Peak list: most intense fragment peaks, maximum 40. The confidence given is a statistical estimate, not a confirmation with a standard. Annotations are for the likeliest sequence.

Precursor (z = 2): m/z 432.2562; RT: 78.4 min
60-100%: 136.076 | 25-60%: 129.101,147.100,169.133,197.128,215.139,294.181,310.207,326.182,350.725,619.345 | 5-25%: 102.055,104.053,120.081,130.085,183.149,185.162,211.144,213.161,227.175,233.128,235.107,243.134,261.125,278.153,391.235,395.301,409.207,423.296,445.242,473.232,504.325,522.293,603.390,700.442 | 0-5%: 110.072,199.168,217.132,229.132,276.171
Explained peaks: 278.153 [y2]; 391.235 [y3]; 504.325 [y4]; 603.390 [y5]; 700.442 [y6]; 350.725 [y6^2+]; 261.125 [b2]; 129.101 [y1-H2O]; 130.085 [y1-NH3]; 233.128 [a2]; 423.296 [PVIL internal]; 104.053 [immonium M]; 136.076 [immonium Y]
Matches:
  YPVILMK 0.98
Formula: C42H70N8O9S; Error: -0.9 ppm; Share of listed intensity explained: 40%; Bond coverage: 5 of 6; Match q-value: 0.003; Measured neutral mass: 862.498 Da

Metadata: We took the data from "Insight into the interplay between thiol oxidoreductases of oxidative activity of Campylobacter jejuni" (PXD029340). organism=Campylobacter jejuni subsp. jejuni 81116. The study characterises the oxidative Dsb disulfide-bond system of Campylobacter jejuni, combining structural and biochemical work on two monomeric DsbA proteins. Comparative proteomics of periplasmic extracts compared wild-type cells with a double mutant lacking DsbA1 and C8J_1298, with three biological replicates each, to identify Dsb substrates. Conditions of this sample: strain: 81116; genome: CP000814; material: cells; extract: periplasmic proteins (osmotic shock, TCA precipitation); medium: BHI with 5% fetal bovine serum; time: 16-18 h; setting: microaerobic, 37 °C. Enzymatic digestion was performed using trypsin. Mass spectrometer used: Q Exactive.